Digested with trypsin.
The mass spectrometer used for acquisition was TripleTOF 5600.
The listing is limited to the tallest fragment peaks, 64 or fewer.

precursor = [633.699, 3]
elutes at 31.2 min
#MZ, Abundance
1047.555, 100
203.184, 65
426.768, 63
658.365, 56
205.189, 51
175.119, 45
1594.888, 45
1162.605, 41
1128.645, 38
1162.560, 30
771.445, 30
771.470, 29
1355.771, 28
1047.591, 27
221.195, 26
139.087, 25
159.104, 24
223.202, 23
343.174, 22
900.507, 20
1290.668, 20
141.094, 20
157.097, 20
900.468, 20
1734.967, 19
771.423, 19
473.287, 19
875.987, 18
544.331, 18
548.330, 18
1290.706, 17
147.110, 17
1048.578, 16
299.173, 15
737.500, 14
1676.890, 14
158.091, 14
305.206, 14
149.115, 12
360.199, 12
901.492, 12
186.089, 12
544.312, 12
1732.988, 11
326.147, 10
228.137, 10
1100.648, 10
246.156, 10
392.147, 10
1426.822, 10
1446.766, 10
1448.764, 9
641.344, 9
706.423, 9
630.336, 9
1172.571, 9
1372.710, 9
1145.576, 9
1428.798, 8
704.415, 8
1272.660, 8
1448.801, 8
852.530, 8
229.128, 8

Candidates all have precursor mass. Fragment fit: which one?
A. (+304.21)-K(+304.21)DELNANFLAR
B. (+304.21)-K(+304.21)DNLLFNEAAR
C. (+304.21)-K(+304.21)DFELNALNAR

C

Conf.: very strong, 99%
Labelled peaks:
- y1-NH3, 158.091
- y1, 175.119
- int. NA, 186.089
- y2-NH3, 229.128
- y2, 246.156
- int. LNA, 299.173
- y3-NH3, 343.174
- y3, 360.199
- int. DFE, 392.147
- b2++, 426.768
- y4, 473.287
- y5, 544.312
- y6-NH3, 641.344
- y6, 658.365
- b1, 737.500
- y7, 771.445
- b2, 852.530
- y8, 900.507
- y9, 1047.555
- a4, 1100.648
- b4, 1128.645
- y10-NH3, 1145.576
- y10, 1162.605
- b6, 1355.771
- b7, 1426.822